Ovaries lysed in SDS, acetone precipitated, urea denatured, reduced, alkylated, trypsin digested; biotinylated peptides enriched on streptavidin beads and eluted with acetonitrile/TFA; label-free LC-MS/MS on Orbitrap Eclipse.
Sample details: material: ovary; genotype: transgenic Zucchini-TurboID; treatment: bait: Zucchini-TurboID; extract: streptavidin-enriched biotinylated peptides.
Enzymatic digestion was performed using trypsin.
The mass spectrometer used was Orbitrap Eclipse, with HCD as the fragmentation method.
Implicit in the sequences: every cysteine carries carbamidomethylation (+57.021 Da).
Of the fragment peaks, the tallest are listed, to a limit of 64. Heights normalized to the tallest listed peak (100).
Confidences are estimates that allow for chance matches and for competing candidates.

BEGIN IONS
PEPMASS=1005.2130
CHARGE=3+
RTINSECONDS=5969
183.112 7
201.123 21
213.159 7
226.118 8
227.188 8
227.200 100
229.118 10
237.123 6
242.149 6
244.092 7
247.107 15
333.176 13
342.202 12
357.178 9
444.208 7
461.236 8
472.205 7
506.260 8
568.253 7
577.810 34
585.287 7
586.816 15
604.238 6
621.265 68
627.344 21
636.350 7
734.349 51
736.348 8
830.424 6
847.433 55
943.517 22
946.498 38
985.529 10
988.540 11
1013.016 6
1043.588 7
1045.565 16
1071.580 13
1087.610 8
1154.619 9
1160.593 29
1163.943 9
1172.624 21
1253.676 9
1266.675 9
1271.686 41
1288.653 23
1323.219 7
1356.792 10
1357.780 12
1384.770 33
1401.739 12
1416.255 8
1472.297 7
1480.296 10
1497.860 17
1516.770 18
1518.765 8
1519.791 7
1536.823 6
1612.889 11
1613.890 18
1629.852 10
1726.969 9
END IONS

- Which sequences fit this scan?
  EVTSGSRLLQTVILDLQDVVLICQGEK
Chance of being right: 0.99

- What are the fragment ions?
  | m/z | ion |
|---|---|
| 201.12 | a2 |
| 213.16 | int(VI) |
| 229.12 | b2 |
| 242.15 | int(LQ) |
| 244.09 | int(QD) |
| 333.18 | y3 |
| 342.20 | int(ILD) |
| 357.18 | int(DLQ) |
| 444.21 | y4-NH3 |
| 461.24 | y4 |
| 472.21 | int(DLQD) |
| 577.81 | b11-H2O²⁺ |
| 586.82 | b11²⁺ |
| 604.24 | y5-NH3 |
| 621.27 | y5 |
| 627.34 | b12-H2O²⁺ |
| 636.35 | b12²⁺ |
| 734.35 | y6 |
| 847.43 | y7 |
| 943.52 | b9 |
| 946.50 | y8 |
| 1043.59 | a10 |
| 1045.57 | y9 |
| 1071.58 | b10 |
| 1154.62 | b11-H2O |
| 1160.59 | y10 |
| 1172.62 | b11 |
| 1253.68 | b12-H2O |
| 1271.69 | b12 |
| 1288.65 | y11 |
| 1384.77 | b13 |
| 1401.74 | y12 |
| 1497.86 | b14 |
| 1516.77 | y13 |
| 1612.89 | b15 |
| 1613.89 | b15 isotope |
| 1629.85 | y14 |

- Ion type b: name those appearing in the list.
  b2, b9, b10, b11, b12, b13, b14 and b15.